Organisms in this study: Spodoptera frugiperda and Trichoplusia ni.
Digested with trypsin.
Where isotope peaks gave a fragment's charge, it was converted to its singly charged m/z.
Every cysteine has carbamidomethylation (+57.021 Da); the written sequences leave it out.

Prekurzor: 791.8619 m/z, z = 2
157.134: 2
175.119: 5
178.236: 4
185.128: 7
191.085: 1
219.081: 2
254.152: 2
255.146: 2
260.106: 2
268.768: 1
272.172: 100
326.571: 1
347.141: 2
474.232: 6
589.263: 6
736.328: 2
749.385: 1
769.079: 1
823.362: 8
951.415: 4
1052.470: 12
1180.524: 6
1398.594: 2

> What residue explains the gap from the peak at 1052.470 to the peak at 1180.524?
That is a gap of 128.054, so it matches glutamine (Q) (residue mass 128.059).

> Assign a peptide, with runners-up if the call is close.
LASMQTQSFN[+0.9840]SDPR (prob. 99%)

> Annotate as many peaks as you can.
272.172 is y2, 1052.470 is y9, 823.362 is y7, 185.128 is b2, 589.263 is y5, 1180.524 is y10, 474.232 is y4, 175.119 is y1, 951.415 is y8, 260.106 is int. MQ, 255.146 is y2-NH3, 1398.594 is y12, 254.152 is b3-H2O, 157.134 is a2, 347.141 is int. SMQ, 219.081 is int. SM, 736.328 is y6, 191.085 is int. SM-CO

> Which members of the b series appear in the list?
b2.

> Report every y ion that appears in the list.
y1, y2, y4, y5, y6, y7, y8, y9, y10 and y12.